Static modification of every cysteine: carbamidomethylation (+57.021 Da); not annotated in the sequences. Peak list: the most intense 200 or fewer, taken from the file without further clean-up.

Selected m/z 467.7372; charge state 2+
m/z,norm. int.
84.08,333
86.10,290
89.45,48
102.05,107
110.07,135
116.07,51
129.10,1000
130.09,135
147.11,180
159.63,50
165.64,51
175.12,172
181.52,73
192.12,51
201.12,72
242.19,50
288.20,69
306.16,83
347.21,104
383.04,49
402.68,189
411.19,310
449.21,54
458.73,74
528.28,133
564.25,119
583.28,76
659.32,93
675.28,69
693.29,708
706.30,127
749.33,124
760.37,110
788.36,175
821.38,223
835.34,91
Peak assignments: 84.08 = immonium K-NH3, 86.10 = immonium L/I, 102.05 = immonium E, 175.12 = y1, 242.19 = b2, 306.16 = y2, 402.68 = y6-NH3 2+, 411.19 = y6 2+, 458.73 = parent-H2O 2+, 564.25 = y4, 675.28 = y5-H2O, 693.29 = y5, 821.38 = y6
Candidate: IKEEEMR, probability 0.99
Modifications: none
Formula: C38H67N11O14S
Monoisotopic mass: 933.4590 Da
Explained intensity: 47%
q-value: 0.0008
Protein: SKIP/SNW domain-containing protein (TGME49_233190, A0A125YK64)
Residues: 366-372

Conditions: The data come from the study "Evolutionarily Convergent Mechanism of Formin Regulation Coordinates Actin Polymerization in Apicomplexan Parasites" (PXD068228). The origin of the sample is Toxoplasma gondii ME49. The sample: strain: ME49; extract: in-gel tryptic digest. Enzyme: trypsin. Mass spectrometer: Orbitrap Eclipse.